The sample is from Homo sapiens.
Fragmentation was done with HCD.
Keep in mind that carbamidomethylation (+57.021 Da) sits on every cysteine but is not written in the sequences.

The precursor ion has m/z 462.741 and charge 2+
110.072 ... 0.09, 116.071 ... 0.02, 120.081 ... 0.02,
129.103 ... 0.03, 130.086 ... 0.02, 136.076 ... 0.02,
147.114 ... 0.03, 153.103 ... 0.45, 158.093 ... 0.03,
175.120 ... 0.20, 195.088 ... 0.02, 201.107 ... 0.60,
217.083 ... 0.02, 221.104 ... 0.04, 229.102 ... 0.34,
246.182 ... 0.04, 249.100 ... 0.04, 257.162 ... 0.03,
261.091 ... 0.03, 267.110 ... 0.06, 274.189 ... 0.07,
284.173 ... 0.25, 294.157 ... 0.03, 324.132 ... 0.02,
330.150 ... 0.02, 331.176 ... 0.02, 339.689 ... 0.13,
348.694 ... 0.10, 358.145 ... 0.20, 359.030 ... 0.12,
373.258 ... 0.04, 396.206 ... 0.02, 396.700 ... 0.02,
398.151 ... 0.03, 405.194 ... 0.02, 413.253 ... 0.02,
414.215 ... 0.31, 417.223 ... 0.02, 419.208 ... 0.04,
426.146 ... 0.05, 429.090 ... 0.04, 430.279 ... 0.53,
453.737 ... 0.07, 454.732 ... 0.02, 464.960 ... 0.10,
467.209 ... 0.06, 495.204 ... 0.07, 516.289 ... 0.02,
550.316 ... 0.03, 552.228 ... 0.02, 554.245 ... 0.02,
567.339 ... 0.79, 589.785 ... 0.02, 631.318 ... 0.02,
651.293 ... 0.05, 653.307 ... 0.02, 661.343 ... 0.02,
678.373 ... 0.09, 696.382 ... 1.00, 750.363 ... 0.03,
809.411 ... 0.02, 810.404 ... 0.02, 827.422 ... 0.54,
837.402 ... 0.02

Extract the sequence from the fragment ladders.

Charge 2+ and m/z 462.741 put the neutral mass of the precursor at 923.467 Da.

Start at 19.018 (water plus a proton) and follow the y series from the C-terminus:
y1 175.120: +156.102 = R
y2 274.189: +99.069 = V
y3 373.258: +99.069 = V
y4 430.279: +57.021 = G
y5 567.339: +137.060 = H
y6 696.382: +129.043 = E
y7 827.422: +131.040 = M
Difference between MH+ and the last y ion: 97.05 = P

From a start of one proton (1.007), the b ions read from the N-terminal end:
b2 229.102: +228.095 = possibly D + L/I, or E + V, or M + P, or N + N
b3 358.145: +129.043 = E
b4 495.204: +137.059 = H
b5 552.228: +57.024 = G
b6 651.293: +99.065 = V
b7 750.363: +99.070 = V
Last b -> MH+ - H2O (whole peptide): 156.10 = R

Peptide matched to the spectrum: PMEHGVVR, computed mass 923.465 Da.

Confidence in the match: 99%
Identified fragments: 110.072: H immonium, 158.093: y1-NH3, 175.120: y1, 195.088: HG internal, 201.107: a2, 229.102: b2, 249.100: EH-H2O internal, 257.162: y2-NH3, 261.091: ME internal, 267.110: EH internal, 274.189: y2, 284.173: y5(2+), 294.157: HGV internal, 324.132: EHG internal, 330.150: a3, 339.689: y6-H2O(2+), 348.694: y6(2+), 358.145: b3, 373.258: y3, 398.151: MEH internal, 413.253: y4-NH3, 414.215: y7(2+), 430.279: y4, 453.737: prec-H2O(2+), 467.209: a4, 495.204: b4, 550.316: y5-NH3, 552.228: b5, 567.339: y5, 651.293: b6, 678.373: y6-H2O, 696.382: y6, 750.363: b7, 809.411: y7-H2O, 810.404: y7-NH3, 827.422: y7